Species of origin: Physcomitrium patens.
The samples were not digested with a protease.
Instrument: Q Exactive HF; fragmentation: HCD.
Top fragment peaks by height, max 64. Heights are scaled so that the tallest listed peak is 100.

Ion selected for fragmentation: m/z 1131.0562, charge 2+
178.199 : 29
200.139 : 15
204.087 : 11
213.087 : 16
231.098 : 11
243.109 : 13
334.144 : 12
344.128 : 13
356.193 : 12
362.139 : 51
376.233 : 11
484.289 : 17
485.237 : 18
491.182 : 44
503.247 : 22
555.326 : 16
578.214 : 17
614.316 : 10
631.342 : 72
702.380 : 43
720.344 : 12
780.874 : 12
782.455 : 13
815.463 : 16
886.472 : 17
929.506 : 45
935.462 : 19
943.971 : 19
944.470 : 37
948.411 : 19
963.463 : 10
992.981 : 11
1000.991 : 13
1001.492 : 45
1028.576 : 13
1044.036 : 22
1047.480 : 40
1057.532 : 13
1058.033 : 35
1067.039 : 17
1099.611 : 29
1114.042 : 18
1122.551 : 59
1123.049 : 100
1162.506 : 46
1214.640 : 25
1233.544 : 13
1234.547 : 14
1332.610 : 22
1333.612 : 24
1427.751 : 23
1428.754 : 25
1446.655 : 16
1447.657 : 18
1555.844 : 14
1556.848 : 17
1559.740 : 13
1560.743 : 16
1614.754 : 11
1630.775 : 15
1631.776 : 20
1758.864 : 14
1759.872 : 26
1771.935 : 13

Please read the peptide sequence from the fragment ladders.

The 2+ precursor ion, m/z 1131.0562, has neutral mass 2260.098 Da.

Stepping through the y ions from the C-terminus, beginning from water plus a proton (19.018):
y 503.247: +484.229 = a stretch of undetermined residues
y 631.342: +128.095 = K
y 702.380: +71.038 = A
y 815.463: +113.083 = L/I
y 929.506: +114.043 = N
y 1028.576: +99.070 = V
y 1099.611: +71.035 = A
y 1214.640: +115.029 = D
y 1427.751: +213.111 = a gap that could be G + R, or N + V
y 1555.844: +128.093 = K
MH+ - last y ion: 705.26 = a stretch of undetermined residues

Stepping through the b ions from the N-terminus, beginning from a proton (1.007):
b2 231.098: +230.091 = a gap that could be E + T, or M + V
b3 362.139: +131.041 = M
b4 491.182: +129.043 = E
b5 578.214: +87.032 = S
b 948.411: +370.197 = a stretch of undetermined residues
b 1047.480: +99.069 = V
b 1162.506: +115.026 = D
b 1233.544: +71.038 = A
b 1332.610: +99.066 = V
b 1446.655: +114.045 = N
b 1559.740: +113.085 = L/I
b 1630.775: +71.035 = A
b 1758.864: +128.089 = K
End of the b ladder to MH+ - H2O: 484.23 = a stretch of undetermined residues

Between the cleavages of b 578.214 and y 1555.844, by the precursor mass: 128.05 = Q
Between the cleavages of b 948.411 and y 1427.751, by the precursor mass: 114.05 = N

The steps fix [230.091]MESQKNVDAVNLAK[484.229], where a mass stands for residues that they leave open. L is written for L/I.

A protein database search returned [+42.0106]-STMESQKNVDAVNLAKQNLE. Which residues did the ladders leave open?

- [+42.0106]-ST: calculated 230.090, observed 230.091
- QNLE: calculated 484.228, observed 484.229
Total: 2260.101 Da calculated, 2260.098 Da from the precursor.

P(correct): 99%
What each peak is: precursor-NH3^2+ M+1 = 1123.049 | y5 = 631.342 | precursor-NH3^2+ = 1122.551 | b3 = 362.139 | b10 = 1162.506 | y8 = 929.506 | b4 = 491.182 | y6 = 702.380 | b9 = 1047.480 | b17^2+ M+1 = 944.470 | y19-NH3^2+ = 1058.033 | y10 = 1099.611 | b16 M+1 = 1759.872 | y13 M+1 = 1428.754 | y11 = 1214.640 | b12 M+1 = 1333.612 | y13 = 1427.751 | b12 = 1332.610 | y4 = 503.247 | b15 M+1 = 1631.776 | b8 = 948.411 | b17^2+ = 943.971 | b17-NH3^2+ = 935.462 | y4-H2O = 485.237 | b13 M+1 = 1447.657 | y14 M+1 = 1556.848 | b5 = 578.214 | int KQNL = 484.289 | b14 M+1 = 1560.743 | b13 = 1446.655 | b2-H2O = 213.087 | y7 = 815.463 | int AK = 200.139 | b15 = 1630.775 | b11 M+1 = 1234.547 | y14 = 1555.844 | b16 = 1758.864 | y9 = 1028.576 | b3-H2O = 344.128 | b11 = 1233.544 | int QN = 243.109 | b14 = 1559.740 | b18^2+ = 1000.991 | b19^2+ = 1057.532 | int QNL = 356.193 | a3 = 334.144 | b2 = 231.098 | y5-NH3 = 614.316